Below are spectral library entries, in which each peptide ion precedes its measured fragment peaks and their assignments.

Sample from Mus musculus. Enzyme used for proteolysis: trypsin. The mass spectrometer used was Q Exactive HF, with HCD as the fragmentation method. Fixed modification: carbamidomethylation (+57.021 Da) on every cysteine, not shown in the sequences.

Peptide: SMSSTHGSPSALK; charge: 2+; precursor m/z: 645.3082
129.102 0.93 = y1-H2O
130.086 0.66 = y1-NH3
143.081 1.00
147.112 0.98 = y1
171.077 0.09
175.118 0.10
185.164 0.08
191.084 0.80 = a2
195.087 0.08 = int. HG
219.079 0.50 = b2
223.155 0.47
224.061 0.11
251.149 0.53
256.127 0.08 = int. PSA
260.196 0.38 = y2
306.112 0.08 = b3
346.223 0.20
365.239 0.08
398.716 0.25 = y8(2+)
449.241 0.10 = y9(2+)
464.298 0.09
515.317 0.34 = y5
557.228 0.11
602.357 0.15 = y6
603.253 0.08
616.322 0.22
636.302 0.07 = p-H2O(2+)
659.371 0.64 = y7
757.286 0.09 = b8-H2O
775.304 0.32 = b8
796.428 0.37 = y8
826.435 0.09
897.475 0.08 = y9
941.369 0.20 = b10-H2O
1002.413 0.08
1012.402 0.21 = b11-H2O
1030.413 0.22 = b11
1038.576 0.22
1071.530 0.36 = y11
1143.512 0.10 = b12
Certainty: secure

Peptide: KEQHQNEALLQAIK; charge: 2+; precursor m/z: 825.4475
129.102 0.80 = y1-H2O
130.086 0.55 = y1-NH3
147.112 1.00 = y1
157.134 0.32
223.489 0.25
242.149 0.31 = int. LQ
260.196 0.63 = y2
266.125 0.14 = int. QH
298.175 0.17
301.185 0.14
313.186 0.36 = int. LQA
317.217 0.16
331.233 0.72 = y3
397.245 0.13
410.136 0.44
459.292 0.27 = y4
483.222 0.70 = b8(2+)
509.204 0.17 = int. HQNE
523.257 0.37 = b4
525.303 0.32
539.770 0.62 = b9(2+)
540.260 0.26
572.374 0.19 = y5
580.240 0.63
596.306 0.42 = b10(2+)
651.317 0.14 = b5
660.335 0.16 = b11(2+)
679.310 0.13
695.859 0.28 = b12(2+)
728.305 0.52
745.333 0.44
965.443 0.33 = b8
999.579 0.30 = y9
1027.454 0.43
1078.519 0.48 = b9
1127.619 0.31
1191.604 0.57 = b10
1264.693 0.32 = y11
1319.655 0.13 = b11
1390.711 0.28 = b12
Certainty: secure